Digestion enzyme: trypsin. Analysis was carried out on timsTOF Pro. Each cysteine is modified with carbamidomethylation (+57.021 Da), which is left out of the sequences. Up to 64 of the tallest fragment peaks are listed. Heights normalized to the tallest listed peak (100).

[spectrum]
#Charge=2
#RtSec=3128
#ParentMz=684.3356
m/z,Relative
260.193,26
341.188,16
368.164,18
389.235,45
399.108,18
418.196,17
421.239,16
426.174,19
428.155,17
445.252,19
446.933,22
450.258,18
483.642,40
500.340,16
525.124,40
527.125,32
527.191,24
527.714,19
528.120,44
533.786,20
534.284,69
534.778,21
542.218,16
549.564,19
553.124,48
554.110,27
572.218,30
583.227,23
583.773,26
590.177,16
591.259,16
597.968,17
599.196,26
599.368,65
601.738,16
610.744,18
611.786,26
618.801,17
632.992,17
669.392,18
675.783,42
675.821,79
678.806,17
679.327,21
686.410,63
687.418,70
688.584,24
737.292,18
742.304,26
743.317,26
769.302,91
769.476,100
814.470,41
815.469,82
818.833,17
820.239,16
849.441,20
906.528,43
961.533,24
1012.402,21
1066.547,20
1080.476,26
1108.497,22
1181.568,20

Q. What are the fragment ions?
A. 260.193 y2, 389.235 y3, 599.368 y5, 769.476 y7, 906.528 y8, 1066.547 y9, 533.786 y9²⁺, 1181.568 y10, 599.196 b4, 769.302 b6, 1108.497 b9, 445.252 y8-NH3²⁺, 1080.476 a9, 675.821 prec-NH3²⁺

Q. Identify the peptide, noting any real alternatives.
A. WDCHGLPIEIK (confidence 99%)

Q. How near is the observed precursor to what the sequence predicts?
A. Since the calculated m/z is 684.3425, the error works out to -10.0 ppm.

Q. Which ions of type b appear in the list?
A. b4, b6 and b9.